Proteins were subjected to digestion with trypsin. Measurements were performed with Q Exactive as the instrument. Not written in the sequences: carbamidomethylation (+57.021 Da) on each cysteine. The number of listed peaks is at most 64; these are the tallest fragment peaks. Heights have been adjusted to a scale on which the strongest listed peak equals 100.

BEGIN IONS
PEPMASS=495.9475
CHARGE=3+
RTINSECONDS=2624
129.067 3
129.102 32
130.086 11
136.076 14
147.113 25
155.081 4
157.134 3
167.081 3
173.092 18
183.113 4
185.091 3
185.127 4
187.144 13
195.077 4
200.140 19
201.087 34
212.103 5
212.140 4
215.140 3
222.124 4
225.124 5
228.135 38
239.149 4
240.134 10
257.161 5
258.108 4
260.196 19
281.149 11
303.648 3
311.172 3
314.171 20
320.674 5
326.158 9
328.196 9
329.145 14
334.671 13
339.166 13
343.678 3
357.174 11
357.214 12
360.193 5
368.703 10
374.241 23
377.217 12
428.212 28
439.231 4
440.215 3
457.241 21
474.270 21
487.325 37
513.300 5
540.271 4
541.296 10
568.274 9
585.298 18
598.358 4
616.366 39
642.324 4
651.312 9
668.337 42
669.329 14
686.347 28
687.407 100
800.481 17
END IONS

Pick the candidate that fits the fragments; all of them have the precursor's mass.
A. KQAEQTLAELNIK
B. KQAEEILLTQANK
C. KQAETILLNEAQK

A
Matched b and y ion counts: 13 for A, 5 for B and 4 for C.

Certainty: confident, 99%
Ions assigned: 147.113 is y1; 260.196 is y2; 374.241 is y3; 487.325 is y4; 616.366 is y5; 687.407 is y6; 800.481 is y7; 257.161 is b2; 328.196 is b3; 457.241 is b4; 585.298 is b5; 686.347 is b6; 343.678 is b6^2+; 129.102 is y1-H2O; 130.086 is y1-NH3; 357.214 is y3-NH3; 598.358 is y5-H2O; 239.149 is b2-H2O; 240.134 is b2-NH3; 311.172 is b3-NH3; 439.231 is b4-H2O; 440.215 is b4-NH3; 568.274 is b5-NH3; 668.337 is b6-H2O; 669.329 is b6-NH3; 334.671 is b6-H2O^2+; 157.134 is internal LA-CO; 173.092 is internal AE-CO; 185.127 is internal LA; 187.144 is internal TL-CO; 200.140 is internal LN-CO; 201.087 is internal AE; 215.140 is internal TL; 228.135 is internal LN; 258.108 is internal EQ; 314.171 is internal LAE; 329.145 is internal QAE; 339.166 is internal ELN-H2O; 357.174 is internal ELN; 428.212 is internal AELN